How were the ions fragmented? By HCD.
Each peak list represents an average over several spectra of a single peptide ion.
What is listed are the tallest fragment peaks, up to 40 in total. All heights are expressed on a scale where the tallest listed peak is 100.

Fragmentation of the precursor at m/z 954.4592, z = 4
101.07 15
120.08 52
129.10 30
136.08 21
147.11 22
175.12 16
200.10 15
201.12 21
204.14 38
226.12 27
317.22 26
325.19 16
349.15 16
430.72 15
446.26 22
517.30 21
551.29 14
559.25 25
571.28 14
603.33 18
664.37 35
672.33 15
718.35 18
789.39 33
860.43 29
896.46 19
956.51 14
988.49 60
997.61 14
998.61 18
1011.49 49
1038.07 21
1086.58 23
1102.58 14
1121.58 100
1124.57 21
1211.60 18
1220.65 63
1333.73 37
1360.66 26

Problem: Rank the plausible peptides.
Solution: GRVEEFAAQLGSDIVLQC[+57.0215]DVAEDTSIDTMFAELGK
Estimated probability: 0.99
Next best: nothing close

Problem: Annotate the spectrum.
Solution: 101.07 = imm(Q) | 120.08 = imm(F) | 129.10 = y1-H2O | 147.11 = y1 | 200.10 = int AQ | 201.12 = int SI | 204.14 = y2 | 317.22 = y3 | 430.72 = b8^2+ | 446.26 = y4 | 517.30 = y5 | 551.29 = b10^2+ | 571.28 = b5 | 664.37 = y6 | 718.35 = b6 | 789.39 = b7 | 860.43 = b8 | 896.46 = y8 | 988.49 = b9 | 1011.49 = y9 | 1124.57 = y10 | 1211.60 = y11 | 1360.66 = b13